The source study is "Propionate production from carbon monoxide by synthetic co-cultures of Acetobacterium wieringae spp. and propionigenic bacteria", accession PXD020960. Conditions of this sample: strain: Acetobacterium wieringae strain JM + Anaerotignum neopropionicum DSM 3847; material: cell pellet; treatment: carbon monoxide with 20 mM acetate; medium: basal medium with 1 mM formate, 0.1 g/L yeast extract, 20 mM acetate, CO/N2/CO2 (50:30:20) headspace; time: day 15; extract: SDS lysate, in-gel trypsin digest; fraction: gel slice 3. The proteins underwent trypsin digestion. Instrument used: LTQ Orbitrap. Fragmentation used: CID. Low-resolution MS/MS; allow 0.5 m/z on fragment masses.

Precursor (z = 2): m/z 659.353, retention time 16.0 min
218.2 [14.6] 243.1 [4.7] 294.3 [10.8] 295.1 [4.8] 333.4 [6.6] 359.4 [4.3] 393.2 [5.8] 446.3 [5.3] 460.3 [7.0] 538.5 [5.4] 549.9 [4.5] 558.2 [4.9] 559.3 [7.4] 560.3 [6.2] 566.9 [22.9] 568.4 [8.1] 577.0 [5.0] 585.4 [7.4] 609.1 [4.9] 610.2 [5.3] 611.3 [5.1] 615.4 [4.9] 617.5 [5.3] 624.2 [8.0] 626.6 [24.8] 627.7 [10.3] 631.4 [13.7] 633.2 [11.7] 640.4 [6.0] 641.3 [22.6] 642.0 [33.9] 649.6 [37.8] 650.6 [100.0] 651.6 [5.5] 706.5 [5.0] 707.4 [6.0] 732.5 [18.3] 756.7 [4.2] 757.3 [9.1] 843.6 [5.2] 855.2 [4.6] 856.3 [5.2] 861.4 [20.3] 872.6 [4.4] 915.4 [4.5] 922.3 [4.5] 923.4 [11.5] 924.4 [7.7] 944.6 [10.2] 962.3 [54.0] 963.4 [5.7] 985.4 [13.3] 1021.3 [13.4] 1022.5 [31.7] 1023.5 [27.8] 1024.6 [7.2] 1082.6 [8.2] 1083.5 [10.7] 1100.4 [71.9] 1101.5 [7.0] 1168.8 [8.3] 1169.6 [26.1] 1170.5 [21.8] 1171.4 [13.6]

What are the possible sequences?
1. ANGLTETGKIDAK [0.99]

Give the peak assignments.
218.2 is y2 | 243.1 is b3 | 446.3 is y4 | 566.9 is y11(2+) | 568.4 is b6-H2O | 624.2 is y12(2+) | 631.4 is y6 | 650.6 is precursor-H2O(2+) | 732.5 is y7 | 855.2 is b9-NH3 | 861.4 is y8 | 962.3 is y9 | 963.4 is y9 iso1 | 985.4 is b10 | 1082.6 is b11-H2O | 1083.5 is b11-NH3 | 1100.4 is b11 | 1101.5 is b11 iso1

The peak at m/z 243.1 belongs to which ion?
The identity of the m/z 243.1 peak is b3: the first 3 residues (ANG), charge 1+.

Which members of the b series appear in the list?
b3, b10 and b11.